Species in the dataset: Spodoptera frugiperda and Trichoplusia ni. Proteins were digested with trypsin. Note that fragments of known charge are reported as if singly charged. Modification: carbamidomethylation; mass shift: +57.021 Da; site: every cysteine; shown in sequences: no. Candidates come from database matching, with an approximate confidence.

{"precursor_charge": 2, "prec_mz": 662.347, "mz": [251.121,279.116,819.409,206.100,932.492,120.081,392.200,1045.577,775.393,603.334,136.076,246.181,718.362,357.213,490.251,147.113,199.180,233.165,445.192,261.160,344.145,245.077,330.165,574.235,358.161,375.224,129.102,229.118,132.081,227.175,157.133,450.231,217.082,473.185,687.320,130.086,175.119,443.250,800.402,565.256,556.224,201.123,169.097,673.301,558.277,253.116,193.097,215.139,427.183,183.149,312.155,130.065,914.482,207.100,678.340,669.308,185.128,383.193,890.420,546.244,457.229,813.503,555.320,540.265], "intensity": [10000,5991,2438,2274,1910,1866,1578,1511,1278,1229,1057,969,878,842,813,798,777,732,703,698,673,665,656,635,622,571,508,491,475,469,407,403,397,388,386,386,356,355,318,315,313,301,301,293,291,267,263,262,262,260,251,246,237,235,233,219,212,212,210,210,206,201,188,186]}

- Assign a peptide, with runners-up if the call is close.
  - MFLLTDLDEVK (99%)

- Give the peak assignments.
  251.121 (a2), 279.116 (b2), 819.409 (y7), 932.492 (y8), 120.081 (F immonium), 392.200 (b3), 1045.577 (y9), 603.334 (y5), 246.181 (y2), 718.362 (y6), 357.213 (y3-H2O), 490.251 (y4), 147.113 (y1), 199.180 (internal LL-CO), 233.165 (internal FL-CO), 445.192 (internal TDLD), 261.160 (internal FL), 344.145 (internal DLD), 245.077 (internal DE), 330.165 (internal LTD), 358.161 (internal LDE), 375.224 (y3), 129.102 (y1-H2O), 229.118 (internal DL), 227.175 (internal LL), 217.082 (internal TD), 473.185 (internal DLDE), 130.086 (y1-NH3), 443.250 (internal LLTD), 201.123 (internal DL-CO), 215.139 (internal LT), 312.155 (internal LTD-H2O), 914.482 (y8-H2O), 457.229 (internal LDEV)

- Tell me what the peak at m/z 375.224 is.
  The signal at m/z 375.224 is annotated y3: the last 3 residues (EVK), charge 1+.